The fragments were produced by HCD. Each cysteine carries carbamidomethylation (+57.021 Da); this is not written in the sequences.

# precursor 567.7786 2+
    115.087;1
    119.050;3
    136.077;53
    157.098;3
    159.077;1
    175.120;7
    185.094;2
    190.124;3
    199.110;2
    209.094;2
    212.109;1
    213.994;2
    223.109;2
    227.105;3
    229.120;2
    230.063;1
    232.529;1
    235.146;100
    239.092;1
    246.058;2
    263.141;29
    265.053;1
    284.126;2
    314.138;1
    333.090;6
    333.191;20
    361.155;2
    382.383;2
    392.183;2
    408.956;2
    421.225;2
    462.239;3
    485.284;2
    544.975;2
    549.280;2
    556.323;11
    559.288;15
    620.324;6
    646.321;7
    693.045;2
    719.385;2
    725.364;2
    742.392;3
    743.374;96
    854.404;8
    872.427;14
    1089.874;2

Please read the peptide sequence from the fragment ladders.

Neutral mass 1133.543 Da (precursor m/z 567.7786, 2+).

Here is the y series, read from the C-terminus and starting from water plus a proton (19.018):
y1 175.120: +156.102 = R
y3 333.191: +158.071 = a gap that could be A + S, or G + T
y4 462.239: +129.048 = perhaps E
y5 559.288: +97.049 = P
y6 646.321: +87.033 = S
y7 743.374: +97.053 = P
What is left from the last y ion to MH+: 391.18 = a stretch of undetermined residues

b fragments, read from the N-terminus, starting with one proton (1.007):
b2 263.141: +262.134 = a gap that could be V + Y
b3 392.183: +129.042 = E

These steps get as far as {262.134}EPSP{129.048}{158.071}R, leaving the gaps open.

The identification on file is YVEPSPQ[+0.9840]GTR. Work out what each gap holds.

YV weighs 262.132, for the gap of 262.134.
Q[+0.9840] weighs 129.043, for the gap of 129.048.
GT weighs 158.069, for the gap of 158.071.
The peptide's calculated mass is 1133.535 Da.

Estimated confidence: secure, 99%
Annotated peaks: 136.077 [immonium Y] | 157.098 [internal PS-CO] | 159.077 [internal GT] | 175.120 [y1] | 185.094 [internal PS] | 199.110 [internal EP-CO] | 209.094 [internal EP-H2O] | 227.105 [internal EP] | 229.120 [internal VE] | 235.146 [a2] | 263.141 [b2] | 284.126 [internal PQ[+0.9840]G] | 314.138 [internal EPS] | 333.191 [y3] | 392.183 [b3] | 462.239 [y4] | 559.288 [y5] | 646.321 [y6] | 725.364 [y7-H2O] | 743.374 [y7] | 854.404 [y8-H2O]